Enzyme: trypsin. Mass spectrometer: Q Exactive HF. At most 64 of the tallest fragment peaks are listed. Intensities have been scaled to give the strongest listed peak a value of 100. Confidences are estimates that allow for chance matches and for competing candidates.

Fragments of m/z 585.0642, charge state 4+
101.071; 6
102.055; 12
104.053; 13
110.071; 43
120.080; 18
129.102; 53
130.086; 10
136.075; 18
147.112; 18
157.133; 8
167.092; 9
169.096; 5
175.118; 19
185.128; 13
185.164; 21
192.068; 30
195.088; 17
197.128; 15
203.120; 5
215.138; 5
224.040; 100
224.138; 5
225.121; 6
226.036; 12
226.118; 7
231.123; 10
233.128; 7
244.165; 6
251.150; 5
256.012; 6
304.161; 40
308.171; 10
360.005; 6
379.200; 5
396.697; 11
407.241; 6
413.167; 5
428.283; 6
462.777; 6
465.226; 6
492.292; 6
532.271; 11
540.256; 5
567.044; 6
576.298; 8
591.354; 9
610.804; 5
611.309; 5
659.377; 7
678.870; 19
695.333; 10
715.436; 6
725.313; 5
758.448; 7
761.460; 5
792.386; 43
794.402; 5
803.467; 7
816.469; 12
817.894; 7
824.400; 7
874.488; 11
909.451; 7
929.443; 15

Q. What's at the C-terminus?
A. R, that is, arginine.

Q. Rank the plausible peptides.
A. VIGHLALGNLEYKHPYLDER
How sure: 0.99
Other candidates: n/a

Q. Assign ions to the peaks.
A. [(792.386, "y6"), (110.071, "imm. H"), (304.161, "y2"), (185.164, "a2"), (175.118, "y1"), (136.075, "imm. Y"), (929.443, "y7"), (102.055, "imm. E"), (396.697, "y6++"), (532.271, "y4"), (695.333, "y5"), (308.171, "internal IGH"), (591.354, "b6"), (909.451, "y15++"), (407.241, "b4"), (465.226, "y7++"), (611.309, "y9++ isotope"), (761.460, "b8"), (610.804, "y9++")]